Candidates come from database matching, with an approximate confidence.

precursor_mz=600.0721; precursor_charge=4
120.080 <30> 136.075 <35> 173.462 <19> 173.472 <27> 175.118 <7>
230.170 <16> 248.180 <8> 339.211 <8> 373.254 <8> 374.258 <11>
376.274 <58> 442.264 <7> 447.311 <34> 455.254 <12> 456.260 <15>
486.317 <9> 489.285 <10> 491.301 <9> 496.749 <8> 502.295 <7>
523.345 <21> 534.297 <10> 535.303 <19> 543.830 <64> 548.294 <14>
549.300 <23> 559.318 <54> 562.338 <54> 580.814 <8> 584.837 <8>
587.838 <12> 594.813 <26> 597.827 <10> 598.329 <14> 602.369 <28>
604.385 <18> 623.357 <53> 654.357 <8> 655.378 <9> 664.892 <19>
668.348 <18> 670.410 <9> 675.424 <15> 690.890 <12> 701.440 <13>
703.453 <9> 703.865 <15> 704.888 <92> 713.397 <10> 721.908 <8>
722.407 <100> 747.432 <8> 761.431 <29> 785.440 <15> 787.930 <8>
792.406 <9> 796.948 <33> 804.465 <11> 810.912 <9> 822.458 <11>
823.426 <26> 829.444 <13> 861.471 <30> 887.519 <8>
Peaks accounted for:
y1 +R 175.12
y3 +VV 373.25
y4 +E 502.30
y5 +G 559.32
y7 +TY 823.43
b5²⁺ 486.32
b6²⁺ +D 543.83
b8²⁺ +LE 664.89
b9²⁺ +D 722.41
b10²⁺ +M 787.93
b9-H2O²⁺ 713.40
b11-H2O²⁺ 829.44
immonium Y 136.08
tag ion 230.17
Proposed sequence: [+229.1629]-K[+229.1629]GEVVDLEDMTYGEVVR
Confidence in the match: secure, 99%
Molecular formula: C99[13C]8H175N23[15N]2O34S; Taxon: Chaetomium thermophilum; Residues the ladder does not order: K1-V5, L7-E8, T11-Y12

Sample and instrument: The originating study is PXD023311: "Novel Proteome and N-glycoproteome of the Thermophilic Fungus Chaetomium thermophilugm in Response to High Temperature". The biological material was derived from Thermochaetoides thermophila. Recorded for this sample: strain: CGMCC 3.17990; material: mycelium; medium: CCM medium; time: 3 days growth; temperature: 30, 50 and 55 °C mixed in one TMT set; fraction: 9. Proteolysis was carried out with trypsin. Mass spectrometer: Q Exactive Plus. Fragmentation method: HCD.